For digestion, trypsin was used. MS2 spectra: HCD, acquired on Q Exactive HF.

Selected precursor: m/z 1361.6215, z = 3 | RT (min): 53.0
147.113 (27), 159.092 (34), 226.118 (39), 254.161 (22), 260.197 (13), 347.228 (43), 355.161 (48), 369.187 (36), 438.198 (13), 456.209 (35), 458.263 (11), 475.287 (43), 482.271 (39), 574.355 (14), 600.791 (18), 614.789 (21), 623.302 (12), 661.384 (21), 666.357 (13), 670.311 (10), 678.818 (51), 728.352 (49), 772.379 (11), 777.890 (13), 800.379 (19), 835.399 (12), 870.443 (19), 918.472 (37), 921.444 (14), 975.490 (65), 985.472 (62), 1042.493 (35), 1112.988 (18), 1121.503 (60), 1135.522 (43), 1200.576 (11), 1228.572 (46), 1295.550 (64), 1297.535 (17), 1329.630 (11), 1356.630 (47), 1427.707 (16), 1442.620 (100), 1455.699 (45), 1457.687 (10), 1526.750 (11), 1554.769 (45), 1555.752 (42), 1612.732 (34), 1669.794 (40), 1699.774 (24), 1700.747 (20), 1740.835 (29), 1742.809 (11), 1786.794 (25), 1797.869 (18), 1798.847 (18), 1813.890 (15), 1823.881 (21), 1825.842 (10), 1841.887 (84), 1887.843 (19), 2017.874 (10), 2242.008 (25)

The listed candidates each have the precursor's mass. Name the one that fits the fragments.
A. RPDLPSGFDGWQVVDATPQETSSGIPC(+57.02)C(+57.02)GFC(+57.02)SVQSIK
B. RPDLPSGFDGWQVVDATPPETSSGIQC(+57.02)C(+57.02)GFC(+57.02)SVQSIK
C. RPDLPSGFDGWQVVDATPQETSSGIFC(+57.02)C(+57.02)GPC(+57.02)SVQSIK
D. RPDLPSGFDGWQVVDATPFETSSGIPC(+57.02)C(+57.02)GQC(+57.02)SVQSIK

Choose C, RPDLPSGFDGWQVVDATPQETSSGIFC(+57.02)C(+57.02)GPC(+57.02)SVQSIK.

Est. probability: 0.99
Identified fragments: y12+ 1442.620, b17+ 1841.887, y9+ 975.490, y11+ 1295.550, b9+ 985.472, y20++ 1121.503, b12++ 678.818, b13++ 728.352, internal PQE 355.161, b12+ 1356.630, b11+ 1228.572, b13+ 1455.699, b14+ 1554.769, y10+ 1135.522, y3+ 347.228, y4+ 475.287, b15+ 1669.794, internal PQ 226.118, b4+ 482.271, y8+ 918.472, b3+ 369.187, b10+ 1042.493, internal TPQE 456.209, imm(W) 159.092, y14+ 1612.732, b16+ 1740.835, y1+ 147.113, y16+ 1786.794, y20+ 2242.008, y15+ 1699.774, b2+ 254.161, b17-H2O+ 1823.881, b11++ 614.789, y6+ 661.384, y31-NH3++ 1700.747, b8+ 870.443, y17+ 1887.843, y20-NH3++ 1112.988, a13+ 1427.707, a17+ 1813.890, b17++ 921.444, y5+ 574.355, b6+ 666.357, b14++ 777.890, y2+ 260.197, b15++ 835.399, y4-NH3+ 458.263, a11+ 1200.576, b12-NH3++ 670.311